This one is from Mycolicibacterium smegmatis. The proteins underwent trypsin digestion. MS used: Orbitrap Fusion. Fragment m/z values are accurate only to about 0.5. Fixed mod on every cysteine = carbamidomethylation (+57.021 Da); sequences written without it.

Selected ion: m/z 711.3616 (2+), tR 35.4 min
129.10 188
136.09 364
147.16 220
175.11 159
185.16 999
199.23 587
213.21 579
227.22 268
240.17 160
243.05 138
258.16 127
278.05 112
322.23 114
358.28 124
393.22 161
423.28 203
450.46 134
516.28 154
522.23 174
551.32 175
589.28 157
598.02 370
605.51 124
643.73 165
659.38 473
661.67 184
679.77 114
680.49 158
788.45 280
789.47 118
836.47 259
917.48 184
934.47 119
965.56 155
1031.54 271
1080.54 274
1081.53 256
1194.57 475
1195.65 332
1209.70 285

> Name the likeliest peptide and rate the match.
VLEDEGVEKFEK
Match confidence: 99%
Other candidates: n/a

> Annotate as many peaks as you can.
129.10 → y1-H2O+
147.16 → y1+
185.16 → a2+
213.21 → b2+
258.16 → y2-H2O+
423.28 → y3+
551.32 → y4+
605.51 → y10++
680.49 → y5+
836.47 → y7+
965.56 → y8+
1080.54 → y9+
1209.70 → y10+

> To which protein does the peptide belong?
Transaldolase (tal, A0QWX9), residues 342 to 353.

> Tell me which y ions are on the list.
y1, y3, y4, y5, y7, y8, y9 and y10.

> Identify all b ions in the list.
b2.